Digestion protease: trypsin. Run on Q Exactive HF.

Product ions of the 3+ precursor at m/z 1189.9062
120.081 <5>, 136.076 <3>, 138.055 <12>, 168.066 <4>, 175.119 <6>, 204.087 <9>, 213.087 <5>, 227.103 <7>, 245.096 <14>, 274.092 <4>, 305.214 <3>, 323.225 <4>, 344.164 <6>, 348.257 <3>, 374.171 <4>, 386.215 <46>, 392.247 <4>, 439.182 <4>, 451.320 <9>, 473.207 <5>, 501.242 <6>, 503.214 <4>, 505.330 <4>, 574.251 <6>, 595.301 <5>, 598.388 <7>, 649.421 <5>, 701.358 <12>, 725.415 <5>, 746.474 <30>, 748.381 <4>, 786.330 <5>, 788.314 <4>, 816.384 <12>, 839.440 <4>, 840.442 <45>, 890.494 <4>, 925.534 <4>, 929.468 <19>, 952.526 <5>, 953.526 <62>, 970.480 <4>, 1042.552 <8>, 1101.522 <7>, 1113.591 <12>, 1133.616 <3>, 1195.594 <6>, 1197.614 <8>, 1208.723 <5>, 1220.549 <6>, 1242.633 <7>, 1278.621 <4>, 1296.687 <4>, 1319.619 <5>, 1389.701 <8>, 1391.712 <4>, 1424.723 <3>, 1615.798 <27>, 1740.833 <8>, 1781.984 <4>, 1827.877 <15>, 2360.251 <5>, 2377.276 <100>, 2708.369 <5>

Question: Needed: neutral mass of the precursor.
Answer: 3566.697 Da, found by subtracting 1.00728 from the m/z and multiplying the difference by 3.

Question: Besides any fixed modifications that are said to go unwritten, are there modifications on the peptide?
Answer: Yes. Modification(s): a TMTpro tag on the N-terminus and oxidation on M8.

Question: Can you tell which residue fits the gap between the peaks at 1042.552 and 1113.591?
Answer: The observed gap, 71.039, agrees with the residue mass of alanine (A), 71.037.

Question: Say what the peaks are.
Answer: 953.526 (b6), 386.215 (y3), 840.442 (b5), 1615.798 (y14), 929.468 (y8), 1827.877 (y16), 245.096 (int. PM(+15.99)), 701.358 (y6), 816.384 (y7), 1113.591 (y10), 1042.552 (y9), 1740.833 (b13), 1197.614 (b8), 1389.701 (y12), 1242.633 (y11), 227.103 (int. EP), 501.242 (y4), 344.164 (int. PM(+15.99)V), 175.119 (y1), 574.251 (int. PEFEA), 725.415 (b4), 473.207 (int. DLPM(+15.99)), 213.087 (int. PD), 120.081 (F immonium), 1296.687 (b9), 505.330 (b2), 392.247 (b1), 374.171 (int. PEF), 503.214 (int. PEFE), 439.182 (int. EPDP), 925.534 (a6), 305.214 (cleaved tag), 136.076 (Y immonium), 1133.616 (b8-64)

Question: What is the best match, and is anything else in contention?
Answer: (+304.21)-SLGYDLPM(+15.99)VEEGEPDPEFEAILDTVDPNR, probability 0.99

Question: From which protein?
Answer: Spectrin alpha chain, non-erythrocytic 1 (Sptan1, P16086), residues 2354 to 2382 (shared; other genes: 2).

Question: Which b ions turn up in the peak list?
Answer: b1, b2, b4, b5, b6, b8, b9 and b13.